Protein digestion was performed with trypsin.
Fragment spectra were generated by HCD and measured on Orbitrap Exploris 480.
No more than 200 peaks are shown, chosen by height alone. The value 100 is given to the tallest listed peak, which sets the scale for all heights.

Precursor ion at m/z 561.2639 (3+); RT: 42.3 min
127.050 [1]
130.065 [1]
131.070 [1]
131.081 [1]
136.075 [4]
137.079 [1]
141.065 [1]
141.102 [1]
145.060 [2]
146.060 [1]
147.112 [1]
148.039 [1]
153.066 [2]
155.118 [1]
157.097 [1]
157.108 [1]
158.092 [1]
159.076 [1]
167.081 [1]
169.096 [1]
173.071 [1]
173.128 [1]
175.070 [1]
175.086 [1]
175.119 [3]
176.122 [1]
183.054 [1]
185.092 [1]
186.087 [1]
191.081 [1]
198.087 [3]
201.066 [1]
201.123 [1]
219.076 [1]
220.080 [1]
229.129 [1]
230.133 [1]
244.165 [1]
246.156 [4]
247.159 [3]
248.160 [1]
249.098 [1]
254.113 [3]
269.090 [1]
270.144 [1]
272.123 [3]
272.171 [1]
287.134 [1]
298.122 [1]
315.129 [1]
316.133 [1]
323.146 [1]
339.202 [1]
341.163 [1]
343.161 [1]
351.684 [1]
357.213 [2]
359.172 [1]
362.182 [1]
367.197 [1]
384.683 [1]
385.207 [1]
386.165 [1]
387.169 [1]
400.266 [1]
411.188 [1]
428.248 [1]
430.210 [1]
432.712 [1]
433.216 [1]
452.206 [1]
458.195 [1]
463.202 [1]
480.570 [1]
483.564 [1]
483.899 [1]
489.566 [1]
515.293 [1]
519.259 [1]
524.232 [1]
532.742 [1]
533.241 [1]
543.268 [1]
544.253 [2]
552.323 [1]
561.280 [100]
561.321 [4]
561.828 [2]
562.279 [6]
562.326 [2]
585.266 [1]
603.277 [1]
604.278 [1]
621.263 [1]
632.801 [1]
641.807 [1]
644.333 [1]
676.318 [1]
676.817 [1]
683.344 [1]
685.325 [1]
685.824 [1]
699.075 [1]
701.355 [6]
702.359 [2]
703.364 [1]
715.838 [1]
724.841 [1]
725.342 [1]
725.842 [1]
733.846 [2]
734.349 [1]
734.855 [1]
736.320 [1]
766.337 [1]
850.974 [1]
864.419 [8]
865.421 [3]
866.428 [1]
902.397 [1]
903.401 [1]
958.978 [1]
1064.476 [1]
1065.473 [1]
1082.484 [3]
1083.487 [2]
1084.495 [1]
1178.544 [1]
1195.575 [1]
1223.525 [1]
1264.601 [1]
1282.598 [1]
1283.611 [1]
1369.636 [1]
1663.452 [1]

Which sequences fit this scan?
1. GSAPSSIW[Dioxidation]YGEDRPK (prob. 0.90)

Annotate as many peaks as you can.
127.050 (b2-H2O), 131.081 (internal SA-CO), 136.075 (immonium Y), 137.079 (immonium Y M+1), 141.065 (internal SA-H2O), 141.102 (internal AP-CO), 145.060 (b2), 147.112 (y1), 157.097 (internal PS-CO), 159.076 (internal SA), 167.081 (internal PS-H2O), 169.096 (internal AP), 173.128 (internal SI-CO), 175.070 (internal SS), 185.092 (internal PS), 198.087 (b3-H2O), 201.123 (internal SI), 244.165 (y2), 254.113 (internal PSS-H2O), 272.123 (internal PSS), 343.161 (internal SAPS), 385.207 (internal PSSI), 400.266 (y3), 432.712 (y7 2+), 433.216 (y7 2+ M+1), 458.195 (internal GEDR), 489.566 (y12 3+), 515.293 (y4), 532.742 (y8-H2O 2+), 533.241 (y8-H2O 2+ M+1), 603.277 (internal PSSIW[Dioxidation]), 604.278 (internal PSSIW[Dioxidation] M+1), 632.801 (y10-H2O 2+), 641.807 (y10 2+), 644.333 (y5), 676.318 (y11-H2O 2+), 676.817 (y11-H2O 2+ M+1), 683.344 (y6-H2O), 685.325 (y11 2+), 685.824 (y11 2+ M+1), 701.355 (y6), 702.359 (y6 M+1), 703.364 (y6 M+2), 724.841 (y12-H2O 2+), 725.342 (y12-H2O 2+ M+1), 725.842 (y12-H2O 2+ M+2), 733.846 (y12 2+), 734.349 (y12 2+ M+1), 734.855 (y12 2+ M+2), 766.337 (internal PSSIW[Dioxidation]Y), 864.419 (y7), 865.421 (y7 M+1), 866.428 (y7 M+2), 1064.476 (y8-H2O), 1065.473 (y8-H2O M+1), 1082.484 (y8), 1083.487 (y8 M+1), 1084.495 (y8 M+2), 1178.544 (y9-NH3), 1195.575 (y9), 1264.601 (y10-H2O), 1282.598 (y10), 1283.611 (y10 M+1), 1369.636 (y11)